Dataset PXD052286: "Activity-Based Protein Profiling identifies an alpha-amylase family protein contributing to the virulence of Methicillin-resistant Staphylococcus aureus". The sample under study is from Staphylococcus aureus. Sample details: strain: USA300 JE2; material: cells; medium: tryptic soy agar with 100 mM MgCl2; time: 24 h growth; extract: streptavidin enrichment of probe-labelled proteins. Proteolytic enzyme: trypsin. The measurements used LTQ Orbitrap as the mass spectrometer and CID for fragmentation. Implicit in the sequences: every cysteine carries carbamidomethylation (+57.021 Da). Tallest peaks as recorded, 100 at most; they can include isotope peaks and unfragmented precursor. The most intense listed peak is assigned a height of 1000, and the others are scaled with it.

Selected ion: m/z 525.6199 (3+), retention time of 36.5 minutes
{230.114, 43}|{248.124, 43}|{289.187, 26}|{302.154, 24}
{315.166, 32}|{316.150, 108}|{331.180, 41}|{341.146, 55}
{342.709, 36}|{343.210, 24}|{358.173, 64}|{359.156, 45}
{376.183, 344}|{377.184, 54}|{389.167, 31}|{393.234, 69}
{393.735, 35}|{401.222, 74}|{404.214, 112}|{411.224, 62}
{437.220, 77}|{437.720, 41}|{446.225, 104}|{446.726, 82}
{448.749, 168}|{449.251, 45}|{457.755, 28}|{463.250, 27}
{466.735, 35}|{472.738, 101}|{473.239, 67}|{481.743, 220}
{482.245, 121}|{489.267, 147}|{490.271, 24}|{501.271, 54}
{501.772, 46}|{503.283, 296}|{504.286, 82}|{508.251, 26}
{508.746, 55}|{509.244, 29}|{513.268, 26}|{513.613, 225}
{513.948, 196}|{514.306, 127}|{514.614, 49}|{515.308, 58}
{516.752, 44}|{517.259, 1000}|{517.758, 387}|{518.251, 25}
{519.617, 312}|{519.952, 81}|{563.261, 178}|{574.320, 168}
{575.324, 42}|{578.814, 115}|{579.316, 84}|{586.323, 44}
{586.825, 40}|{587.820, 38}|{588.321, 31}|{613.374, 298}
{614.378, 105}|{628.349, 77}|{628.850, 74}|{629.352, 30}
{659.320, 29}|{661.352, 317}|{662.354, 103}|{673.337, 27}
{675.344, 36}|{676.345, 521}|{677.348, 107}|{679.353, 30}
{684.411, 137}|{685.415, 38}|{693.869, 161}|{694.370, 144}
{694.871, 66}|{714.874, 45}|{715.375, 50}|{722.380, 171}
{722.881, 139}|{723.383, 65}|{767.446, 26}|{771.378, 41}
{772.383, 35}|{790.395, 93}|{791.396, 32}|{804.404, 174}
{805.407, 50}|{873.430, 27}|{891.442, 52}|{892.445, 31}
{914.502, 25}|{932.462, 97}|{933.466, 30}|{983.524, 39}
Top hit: IGMVIVATESAVDAAK
Conf.: 0.99
PTMs: none; Monoisotopic mass: 1573.8385 Da; Mass error: -0.4 ppm; Explained intensity: 48%; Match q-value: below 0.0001; Order not fixed by the main ion series: I1-M3, A14-K16
Labelled peaks:
m/z 289.187: y3
m/z 302.154: b3
m/z 331.180: y7++
m/z 389.167: internal-ATES
m/z 401.222: b4
m/z 404.214: y4
m/z 437.220: y9-H2O++
m/z 437.720: y9-H2O++ M+1
m/z 446.225: y9++
m/z 446.726: y9++ M+1
m/z 472.738: y10-H2O++
m/z 473.239: y10-H2O++ M+1
m/z 481.743: y10++
m/z 482.245: y10++ M+1
m/z 503.283: y5
m/z 504.286: y5 M+1
m/z 514.306: b5
m/z 515.308: b5 M+1
m/z 519.617: parent-H2O+++
m/z 519.952: parent-H2O+++ M+1
m/z 574.320: y6
m/z 575.324: y6 M+1
m/z 578.814: y12-H2O++
m/z 579.316: y12-H2O++ M+1
m/z 587.820: y12++
m/z 588.321: y12++ M+1
m/z 613.374: b6
m/z 614.378: b6 M+1
m/z 628.349: y13-H2O++
m/z 628.850: y13-H2O++ M+1
m/z 629.352: y13-H2O++ M+2
m/z 661.352: y7
m/z 662.354: y7 M+1
m/z 684.411: b7
m/z 685.415: b7 M+1
m/z 693.869: y14-H2O++
m/z 694.370: y14-H2O++ M+1
m/z 694.871: y14-H2O++ M+2
m/z 722.380: y15-H2O++
m/z 722.881: y15-H2O++ M+1
m/z 723.383: y15-H2O++ M+2
m/z 767.446: b8-H2O
m/z 790.395: y8
m/z 791.396: y8 M+1
m/z 873.430: y9-H2O
m/z 891.442: y9
m/z 892.445: y9 M+1
m/z 914.502: b9
m/z 983.524: b10-H2O